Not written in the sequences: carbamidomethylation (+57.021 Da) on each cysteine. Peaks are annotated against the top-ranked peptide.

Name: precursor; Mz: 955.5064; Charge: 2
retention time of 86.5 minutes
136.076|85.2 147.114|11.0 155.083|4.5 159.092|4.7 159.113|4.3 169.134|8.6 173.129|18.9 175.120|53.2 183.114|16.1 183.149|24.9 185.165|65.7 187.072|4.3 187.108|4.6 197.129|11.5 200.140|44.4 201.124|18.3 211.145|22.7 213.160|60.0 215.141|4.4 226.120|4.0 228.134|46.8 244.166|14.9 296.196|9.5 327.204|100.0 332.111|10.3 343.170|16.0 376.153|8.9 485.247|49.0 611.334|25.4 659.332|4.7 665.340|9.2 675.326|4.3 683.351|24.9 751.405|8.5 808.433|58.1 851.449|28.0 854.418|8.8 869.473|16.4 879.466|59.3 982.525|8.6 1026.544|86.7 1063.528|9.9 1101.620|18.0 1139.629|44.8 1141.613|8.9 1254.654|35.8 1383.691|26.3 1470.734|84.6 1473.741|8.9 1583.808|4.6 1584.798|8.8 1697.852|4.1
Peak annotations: y1 +R 175.120, y6 751.405, y7 +G 808.433, y8 +A 879.466, y9 +F 1026.544, y10 +I 1139.629, y11 +D 1254.654, y12 +E 1383.691, y13 +S 1470.734, y14 +I 1583.808, y15 +N 1697.852, b2 +VI 213.160, b3 +N 327.204, y12-H2O++ 683.351, a2 185.165, internal IS-CO 173.129, internal IS-H2O 183.114, internal TL-H2O 197.129, internal IN-CO 200.140, internal IS 201.124, internal TL 215.141, internal IN 228.134, internal SED 332.111
Likeliest peptide: VINISEDIFAGFNTTLR
Estimated probability: 0.99
PTMs: none
Chemical formula: C86H136N22O27
Mass error: +1.9 ppm
Bond coverage: 11 of 16
Precursor neutral mass: 1908.998 Da
Order taken from the database: V1-I2, F12-L16

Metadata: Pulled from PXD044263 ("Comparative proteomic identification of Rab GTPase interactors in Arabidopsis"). Taxonomy: Arabidopsis thaliana. Recorded for this sample: strain: Col-0; material: roots; treatment: naphthyl acetic acid; dose: 5 µM; time: 3 days after treatment (17 days growth); medium: 0.3x Murashige and Skoog, 1% sucrose, liquid; extract: anti-GFP co-immunoprecipitation of crosslinked microsomes. Enzymatic digestion was performed using trypsin. These spectra were measured on Q Exactive.